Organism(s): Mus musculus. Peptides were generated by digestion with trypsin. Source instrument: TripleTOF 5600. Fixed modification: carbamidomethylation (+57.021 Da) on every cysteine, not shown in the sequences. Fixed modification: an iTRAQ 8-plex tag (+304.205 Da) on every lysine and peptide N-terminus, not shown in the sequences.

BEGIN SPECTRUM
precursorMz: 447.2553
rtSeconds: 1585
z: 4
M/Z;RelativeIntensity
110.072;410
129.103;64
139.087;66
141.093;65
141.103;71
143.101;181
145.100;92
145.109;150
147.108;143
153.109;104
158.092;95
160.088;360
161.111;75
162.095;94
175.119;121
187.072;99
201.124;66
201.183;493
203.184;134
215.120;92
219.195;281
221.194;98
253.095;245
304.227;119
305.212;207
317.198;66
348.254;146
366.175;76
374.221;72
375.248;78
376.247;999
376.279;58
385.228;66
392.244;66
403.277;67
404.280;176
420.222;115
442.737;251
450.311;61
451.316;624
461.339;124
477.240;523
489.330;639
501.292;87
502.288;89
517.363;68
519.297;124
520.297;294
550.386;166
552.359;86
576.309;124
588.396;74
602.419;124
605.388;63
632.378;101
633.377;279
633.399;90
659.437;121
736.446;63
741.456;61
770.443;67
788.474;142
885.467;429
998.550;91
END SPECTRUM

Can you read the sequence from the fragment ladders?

The precursor ion (m/z 447.2553, charge 4+) has a neutral mass of 1784.992 Da.

y ions read from the C-terminal end; the starting point is water plus a proton (19.018):
y1 175.119: +156.101 = R
y? 420.222: +245.103 = a mass that would fit M + N
y? 477.240: +57.018 = G
y? 576.309: +99.069 = V
y? 788.474: +212.165 = a mass that would fit L/I + V
Going from the last y ion to the whole peptide (MH+): 997.53 = a gap, not read here

b series, N-terminal residue first, counted from a proton (1.007):
b1 392.244: +391.237 = S with the terminal +304.21
b2 520.297: +128.053 = Q
b3 633.377: +113.080 = L/I
b4 770.443: +137.066 = H
b5 885.467: +115.024 = D
b6 998.550: +113.083 = L/I

Partial sequence: SQLHDL<gap 212.165>VG<gap 245.103>R. Any L could be I.

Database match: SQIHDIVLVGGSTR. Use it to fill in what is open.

VL weighs 212.152, for the gap of 212.165.
GST weighs 245.101, for the gap of 245.103.
Its calculated mass is 1785.005 Da, and the precursor gives 1784.992.

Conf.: 99%
Assigned peaks: {"110.072": "immonium H", "158.092": "y1-NH3", "175.119": "y1", "305.212": "tag ion", "366.175": "IHD internal", "392.244": "b1", "420.222": "y4", "477.240": "y5", "502.288": "b2-H2O", "520.297": "b2", "576.309": "y6", "605.388": "a3", "633.377": "b3", "770.443": "b4", "788.474": "y8", "885.467": "b5", "998.550": "b6"}